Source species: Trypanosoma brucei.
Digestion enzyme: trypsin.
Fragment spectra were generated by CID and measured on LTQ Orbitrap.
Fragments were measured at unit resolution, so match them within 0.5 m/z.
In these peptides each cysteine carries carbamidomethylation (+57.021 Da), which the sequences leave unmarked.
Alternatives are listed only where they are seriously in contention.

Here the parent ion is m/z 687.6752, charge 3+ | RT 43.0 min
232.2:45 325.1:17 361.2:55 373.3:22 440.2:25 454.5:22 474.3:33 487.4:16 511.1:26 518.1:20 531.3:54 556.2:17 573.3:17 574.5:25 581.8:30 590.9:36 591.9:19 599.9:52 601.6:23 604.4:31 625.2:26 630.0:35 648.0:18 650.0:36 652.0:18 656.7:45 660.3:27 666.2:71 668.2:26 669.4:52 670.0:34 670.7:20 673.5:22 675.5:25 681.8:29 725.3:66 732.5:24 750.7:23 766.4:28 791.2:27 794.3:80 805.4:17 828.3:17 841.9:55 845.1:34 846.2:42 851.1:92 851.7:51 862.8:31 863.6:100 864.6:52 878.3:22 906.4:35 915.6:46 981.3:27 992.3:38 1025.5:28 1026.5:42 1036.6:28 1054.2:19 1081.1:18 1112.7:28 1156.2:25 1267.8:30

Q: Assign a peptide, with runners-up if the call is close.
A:
1. QIMTYLLYEM[Oxidation]VEGLEGR [confident, 99%]

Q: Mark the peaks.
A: [(232.2, "y2"), (361.2, "y3"), (373.3, "b3"), (474.3, "y4 or b4"), (518.1, "y9^2"), (531.3, "y5"), (599.9, "y10^2"), (652.0, "b10^2"), (656.7, "y11^2"), (660.3, "y6"), (681.8, "prec-H2O^3"), (794.3, "y13^2 or b13^2"), (841.9, "b14-H2O^2"), (845.1, "y14^2"), (851.1, "b14^2"), (863.6, "b7"), (864.6, "b7 M+1"), (906.4, "y8"), (915.6, "b15^2"), (1026.5, "b8")]

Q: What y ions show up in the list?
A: y2, y3, y5, y6, y8, y9, y10, y11 and y14.

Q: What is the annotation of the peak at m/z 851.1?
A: The ion b14^2 gives the peak at m/z 851.1; it corresponds to the first 14 residues (QIMTYLLYEMVEGL), charge 2+.